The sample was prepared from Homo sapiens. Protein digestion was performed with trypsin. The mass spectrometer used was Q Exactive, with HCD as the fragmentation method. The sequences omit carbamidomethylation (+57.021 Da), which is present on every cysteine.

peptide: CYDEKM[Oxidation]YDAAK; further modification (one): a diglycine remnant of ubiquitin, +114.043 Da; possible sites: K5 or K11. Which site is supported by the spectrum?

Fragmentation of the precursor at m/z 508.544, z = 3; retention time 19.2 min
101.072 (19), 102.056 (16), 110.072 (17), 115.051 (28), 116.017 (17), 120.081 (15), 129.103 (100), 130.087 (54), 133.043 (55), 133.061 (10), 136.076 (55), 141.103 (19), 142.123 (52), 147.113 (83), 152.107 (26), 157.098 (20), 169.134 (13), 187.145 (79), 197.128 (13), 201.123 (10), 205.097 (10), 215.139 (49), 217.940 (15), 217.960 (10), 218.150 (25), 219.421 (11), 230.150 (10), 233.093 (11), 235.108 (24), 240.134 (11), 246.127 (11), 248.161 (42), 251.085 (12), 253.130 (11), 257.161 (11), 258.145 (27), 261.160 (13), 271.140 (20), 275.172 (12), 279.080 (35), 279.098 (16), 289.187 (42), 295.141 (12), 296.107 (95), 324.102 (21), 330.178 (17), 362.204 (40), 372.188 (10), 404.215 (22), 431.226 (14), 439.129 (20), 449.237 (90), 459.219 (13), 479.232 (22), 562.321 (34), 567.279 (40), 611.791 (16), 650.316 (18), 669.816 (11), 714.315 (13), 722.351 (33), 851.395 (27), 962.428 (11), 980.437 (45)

With the modification on K5 there is a fit to y1 at 147.113, y3 at 289.187 and y5 at 567.279; with it on K11 there is not. Localized to K5: CYDEK[GG]M[Oxidation]YDAAK.

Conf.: 99%
Fragment ions: 102.056 (immonium E); 129.103 (y1-18); 130.087 (y1-17); 133.043 (a1); 136.076 (immonium Y); 147.113 (y1); 201.123 (y2-17); 218.150 (y2); 289.187 (y3); 296.107 (a2); 324.102 (b2); 404.215 (y4); 439.129 (b3); 567.279 (y5); 650.316 (y6-64); 714.315 (y6)